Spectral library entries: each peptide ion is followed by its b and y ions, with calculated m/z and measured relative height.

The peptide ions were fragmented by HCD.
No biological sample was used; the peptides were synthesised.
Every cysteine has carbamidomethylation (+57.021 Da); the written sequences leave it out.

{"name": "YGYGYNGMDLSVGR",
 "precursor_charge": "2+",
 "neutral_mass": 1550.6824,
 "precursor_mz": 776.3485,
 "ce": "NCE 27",
 "mass_to_charge": [175.1190,221.0921,232.1404,331.2088,384.1554,418.2408,441.1768,531.3250,556.2637,646.3519,666.3061,694.8168,777.3923,834.4138,948.4567,1111.5200,1168.5415,1331.6049],
 "i": [31,24,37,19,22,32,26,34,12,41,70,14,22,74,100,46,83,24],
 "ion": ["y1","b2","y2","y3","b3","y4","b4","y5","y10^2","y6","y12^2","y13^2","y7","y8","y9","y10","y11","y12"]}

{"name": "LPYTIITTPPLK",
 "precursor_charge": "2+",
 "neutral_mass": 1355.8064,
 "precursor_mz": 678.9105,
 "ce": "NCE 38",
 "mass_to_charge": [147.1128,211.1441,260.1969,357.2496,374.2074,385.2445,454.3024,475.2551,555.3501,588.3392,622.3685,656.3978,701.4232,769.4818,802.4709,882.5659,983.6136,1146.6769,1243.7296],
 "i": [8,16,3,12,3,1,100,11,11,4,1,13,1,20,1,10,16,7,1],
 "ion": ["y1","b2","y2","y3","b3","y7^2","y4","b4","y5","b5","y11^2","y6","b6","y7","b7","y8","y9","y10","y11"]}

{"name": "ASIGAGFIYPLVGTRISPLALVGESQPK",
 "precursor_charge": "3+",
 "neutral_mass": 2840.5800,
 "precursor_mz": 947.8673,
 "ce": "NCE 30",
 "mass_to_charge": [147.1128,159.0764,244.1656,272.1605,329.1819,372.2242,400.2191,429.2400,457.2405,459.2562,588.2988,604.3090,645.3203,717.3930,744.3887,747.9355,826.9702,857.4727,876.5043,928.5098,933.0464,981.5728,1063.1044,1119.6465,1138.6466,1193.1807,1221.6914,1225.6787,1257.2100,1285.7207,1338.7627,1494.8639,1652.9330,1865.0854,1962.1382,1985.1218],
 "i": [8,10,94,2,19,16,7,4,3,24,6,8,28,3,12,1,15,8,6,5,5,100,94,52,7,22,57,4,13,31,2,3,4,1,5,2],
 "ion": ["y1","b2","y2","b3","b4","y3","b5","y8^2","b6","y4","y5","b7","y6","b8","y7","y14^2","y16^2","y8","y17^2","y9","y18^2","y19^2","y20^2","y21^2","y11","y22^2","y23^2","y12","y24^2","y25^2","y13","y14","y16","y18","y19","b20"]}

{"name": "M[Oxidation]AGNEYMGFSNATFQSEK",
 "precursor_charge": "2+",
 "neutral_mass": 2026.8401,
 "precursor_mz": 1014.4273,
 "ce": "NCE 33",
 "mass_to_charge": [147.1128,219.0798,276.1013,276.1554,363.1874,390.1442,491.2460,519.1868,638.3144,682.2501,739.3621,810.3992,813.2906,924.4421,1011.4742,1158.5426,1215.5641,1346.6045,1509.6678,1638.7104],
 "i": [10,44,13,5,48,21,29,40,44,12,39,29,3,23,58,17,100,55,27,5],
 "ion": ["y1","b2","b3","y2","y3","b4","y4","b5","y5","b6","y6","y7","b7","y8","y9","y10","y11","y12","y13","y14"]}